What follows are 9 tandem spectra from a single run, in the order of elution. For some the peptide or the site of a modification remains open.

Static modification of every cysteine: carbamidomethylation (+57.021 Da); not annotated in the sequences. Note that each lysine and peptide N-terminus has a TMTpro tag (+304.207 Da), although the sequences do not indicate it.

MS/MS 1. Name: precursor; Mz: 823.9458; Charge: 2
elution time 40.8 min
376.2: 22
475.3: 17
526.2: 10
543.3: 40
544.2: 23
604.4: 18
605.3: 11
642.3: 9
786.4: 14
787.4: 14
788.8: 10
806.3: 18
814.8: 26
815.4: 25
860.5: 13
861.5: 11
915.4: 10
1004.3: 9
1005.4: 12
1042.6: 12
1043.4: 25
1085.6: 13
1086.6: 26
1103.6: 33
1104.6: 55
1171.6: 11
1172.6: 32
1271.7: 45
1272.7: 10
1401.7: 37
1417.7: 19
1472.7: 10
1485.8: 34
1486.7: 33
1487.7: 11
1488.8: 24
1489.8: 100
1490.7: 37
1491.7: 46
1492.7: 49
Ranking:
1. AVEQQ(deam)GSVPAEAR [weak, 60%]
2. AVEQQGSVPAEAR via the M+1 peak [very weak, 25%]
The extra dalton could be deamidation or an isotope peak.
Peak annotations for the leading candidate:
376.2 b1
475.3 b2
526.2 y5-NH3
543.3 y5
604.4 b3
642.3 y6
786.4 y8
814.8 precursor-H2O²⁺
861.5 b5
915.4 y9
1005.4 b7
1043.4 y10
1086.6 b8-H2O
1104.6 b8
1172.6 y11
1271.7 y12
1272.7 b10
1401.7 b11
1472.7 b12

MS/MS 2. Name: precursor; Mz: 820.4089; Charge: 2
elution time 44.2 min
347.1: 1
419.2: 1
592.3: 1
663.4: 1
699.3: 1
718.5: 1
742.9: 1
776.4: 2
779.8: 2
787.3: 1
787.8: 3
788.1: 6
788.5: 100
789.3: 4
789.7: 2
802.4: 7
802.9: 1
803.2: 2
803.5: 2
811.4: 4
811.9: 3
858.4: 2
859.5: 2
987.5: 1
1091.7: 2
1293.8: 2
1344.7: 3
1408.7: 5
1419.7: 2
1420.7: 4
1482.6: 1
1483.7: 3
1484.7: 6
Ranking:
1. NSM(ox)GAPVISDDGR via the M+1 peak [weak, 40%]
Peak annotations: none made

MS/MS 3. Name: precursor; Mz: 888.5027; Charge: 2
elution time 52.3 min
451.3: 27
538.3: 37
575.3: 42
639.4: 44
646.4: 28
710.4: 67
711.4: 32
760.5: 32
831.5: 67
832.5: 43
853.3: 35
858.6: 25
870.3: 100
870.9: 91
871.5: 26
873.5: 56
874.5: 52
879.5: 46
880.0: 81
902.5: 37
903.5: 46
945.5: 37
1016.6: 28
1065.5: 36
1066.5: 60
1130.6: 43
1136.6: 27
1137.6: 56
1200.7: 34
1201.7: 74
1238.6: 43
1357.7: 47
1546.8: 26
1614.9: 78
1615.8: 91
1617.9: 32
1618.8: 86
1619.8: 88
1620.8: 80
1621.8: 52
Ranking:
1. NGVANAAYATSK via the M+1 peak [very strong, 99%]
Cleavages seen: 9 of 11
Peak annotations:
451.3 y1
538.3 y2
575.3 b3
639.4 y3
646.4 b4
710.4 y4
711.4 y4+i
760.5 b5
831.5 b6
832.5 b6+i
873.5 y5
902.5 b7
1065.5 b8
1136.6 b9
1200.7 y9

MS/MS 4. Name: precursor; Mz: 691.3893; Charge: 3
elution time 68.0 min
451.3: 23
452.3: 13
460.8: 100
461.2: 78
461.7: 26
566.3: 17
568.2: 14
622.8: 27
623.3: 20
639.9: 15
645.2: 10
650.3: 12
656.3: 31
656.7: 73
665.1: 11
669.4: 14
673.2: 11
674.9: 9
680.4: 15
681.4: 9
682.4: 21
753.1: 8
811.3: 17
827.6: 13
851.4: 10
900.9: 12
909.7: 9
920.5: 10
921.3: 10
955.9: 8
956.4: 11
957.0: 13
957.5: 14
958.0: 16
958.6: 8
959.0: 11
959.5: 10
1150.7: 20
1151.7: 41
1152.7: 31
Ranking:
1. RENTDPLLFNDK via the M+2 peak [very strong, 99%]
Cleavages seen: 6 of 11
Peak annotations:
451.3 y1
460.8 b5²⁺
461.2 b1
566.3 y2
622.8 b8²⁺
680.4 y3
753.1 b10²⁺
827.6 y4
920.5 b5
1150.7 y7

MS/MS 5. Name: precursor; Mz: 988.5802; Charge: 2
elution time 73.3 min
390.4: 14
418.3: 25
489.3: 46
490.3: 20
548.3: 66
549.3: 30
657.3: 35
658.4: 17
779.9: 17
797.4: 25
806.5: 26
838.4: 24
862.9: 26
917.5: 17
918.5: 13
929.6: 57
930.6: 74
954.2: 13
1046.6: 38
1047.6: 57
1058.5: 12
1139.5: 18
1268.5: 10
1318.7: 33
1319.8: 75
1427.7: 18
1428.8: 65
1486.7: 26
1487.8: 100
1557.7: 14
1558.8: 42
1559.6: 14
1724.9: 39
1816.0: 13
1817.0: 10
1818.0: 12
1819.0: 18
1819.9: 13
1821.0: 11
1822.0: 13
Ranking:
1. LAPAPYEPGGGLPK via the M+1 peak [strong, 90%]
Cleavages seen: 6 of 13
Peak annotations:
390.4 a1
418.3 b1
489.3 b2
490.3 b2+i
548.3 y2
549.3 y2+i
657.3 b4
658.4 b4+i
779.9 y13²⁺
917.5 b6
929.6 y7
1046.6 b7
1058.5 y8
1318.7 y10
1427.7 b12
1486.7 y12
1557.7 y13

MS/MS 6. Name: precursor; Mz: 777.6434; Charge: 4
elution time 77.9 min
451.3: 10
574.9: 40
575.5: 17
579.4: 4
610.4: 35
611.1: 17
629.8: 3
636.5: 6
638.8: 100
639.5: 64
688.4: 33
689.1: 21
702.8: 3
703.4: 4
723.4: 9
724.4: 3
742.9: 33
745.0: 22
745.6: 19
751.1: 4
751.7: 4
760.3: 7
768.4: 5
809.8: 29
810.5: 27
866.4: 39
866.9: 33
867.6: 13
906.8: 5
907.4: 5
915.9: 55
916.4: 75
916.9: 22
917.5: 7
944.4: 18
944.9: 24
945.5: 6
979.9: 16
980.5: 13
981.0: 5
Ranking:
1. NSDFN(deam)GDGYEDVLVGAPGATVSGQK via the M+1 peak [strong, 85%]
2. N(deam)SDFNGDGYEDVLVGAPGATVSGQK via the M+1 peak [very weak, 5%]
Cleavages seen: 10 of 24
Peak annotations for the leading candidate:
451.3 y1
574.9 y9²⁺
579.4 y2
610.4 y10²⁺
636.5 y3
688.4 y12²⁺
723.4 y4
724.4 y4+i
745.0 y13²⁺
768.4 b4
809.8 b12²⁺
866.4 b13²⁺
915.9 b14²⁺
944.9 b15²⁺
979.9 b16²⁺

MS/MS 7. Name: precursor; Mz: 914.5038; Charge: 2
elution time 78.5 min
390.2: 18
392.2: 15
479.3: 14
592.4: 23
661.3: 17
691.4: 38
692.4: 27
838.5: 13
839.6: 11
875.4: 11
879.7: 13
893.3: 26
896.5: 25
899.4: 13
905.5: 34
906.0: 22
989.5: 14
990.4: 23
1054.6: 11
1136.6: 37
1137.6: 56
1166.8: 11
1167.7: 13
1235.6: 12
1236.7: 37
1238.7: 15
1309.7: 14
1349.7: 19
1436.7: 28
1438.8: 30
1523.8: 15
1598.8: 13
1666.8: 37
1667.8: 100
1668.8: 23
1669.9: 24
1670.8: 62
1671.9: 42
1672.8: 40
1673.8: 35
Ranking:
1. SSLVFN(deam)TIAAESQR [strong, 90%]
Cleavages seen: 11 of 13
Peak annotations:
390.2 y3
392.2 b1
479.3 b2
592.4 b3
661.3 y6
691.4 b4
838.5 b5
875.4 y8
905.5 precursor-H2O²⁺
990.4 y9
1054.6 b7
1137.6 y10
1167.7 b8
1236.7 y11
1238.7 b9
1309.7 b10
1349.7 y12
1436.7 y13
1438.8 b11

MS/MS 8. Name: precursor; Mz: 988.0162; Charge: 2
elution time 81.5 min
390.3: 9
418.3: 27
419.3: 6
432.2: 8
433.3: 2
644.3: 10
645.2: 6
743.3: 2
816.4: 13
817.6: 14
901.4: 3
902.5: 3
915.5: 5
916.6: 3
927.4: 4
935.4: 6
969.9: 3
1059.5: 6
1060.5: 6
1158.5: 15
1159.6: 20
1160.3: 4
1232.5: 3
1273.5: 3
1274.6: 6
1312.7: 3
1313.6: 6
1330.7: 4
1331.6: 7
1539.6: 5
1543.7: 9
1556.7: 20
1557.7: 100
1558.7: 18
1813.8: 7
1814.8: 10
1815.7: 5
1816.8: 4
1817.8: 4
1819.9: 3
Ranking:
1. LPWDVASGTVPDEAGR via the M+1 peak [very strong, 99%]
Cleavages seen: 8 of 15
Peak annotations:
390.3 a1
418.3 b1
419.3 b1+i
432.2 y4
433.3 y4+i
644.3 y6
743.3 y7
816.4 b4
901.4 y9
915.5 b5
916.6 b5+i
1059.5 y11
1158.5 y12
1273.5 y13
1312.7 b10-H2O
1313.6 b10-NH3
1330.7 b10
1556.7 y15

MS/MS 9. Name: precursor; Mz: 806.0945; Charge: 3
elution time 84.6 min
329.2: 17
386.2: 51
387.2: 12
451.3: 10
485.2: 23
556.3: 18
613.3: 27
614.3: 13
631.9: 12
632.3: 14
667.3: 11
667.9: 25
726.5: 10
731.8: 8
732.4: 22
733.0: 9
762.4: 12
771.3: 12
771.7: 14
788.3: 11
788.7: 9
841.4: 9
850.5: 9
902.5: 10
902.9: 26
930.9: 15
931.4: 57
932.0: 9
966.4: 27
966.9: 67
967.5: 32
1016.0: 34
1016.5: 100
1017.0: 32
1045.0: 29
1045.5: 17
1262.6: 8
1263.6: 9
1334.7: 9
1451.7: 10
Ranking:
1. GTTQNDIDLAELDLGAVGPGR [strong, 90%]
Cleavages seen: 10 of 20
Peak annotations:
329.2 y3
386.2 y4
387.2 y4+i
485.2 y5
556.3 y6
613.3 y7
614.3 y7+i
631.9 b9²⁺
667.3 b10²⁺
726.5 y8
731.8 b11²⁺
788.7 b12²⁺
841.4 y9
902.9 b14²⁺
931.4 b15²⁺
966.9 b16²⁺
1016.0 b17²⁺
1045.0 b18²⁺
1262.6 b9

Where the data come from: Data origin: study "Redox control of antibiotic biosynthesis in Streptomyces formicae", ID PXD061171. The biological source of the sample is Streptomyces formicae. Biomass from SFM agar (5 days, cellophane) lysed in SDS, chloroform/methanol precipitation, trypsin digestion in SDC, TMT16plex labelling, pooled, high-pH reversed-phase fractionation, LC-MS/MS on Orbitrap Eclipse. Sample details: material: whole-cell biomass; medium: SFM agar; time: 5 days growth. The proteins had been digested by trypsin. Instrument: Orbitrap Eclipse; fragmentation: CID. MS2 resolution: low (0.5 m/z tolerance).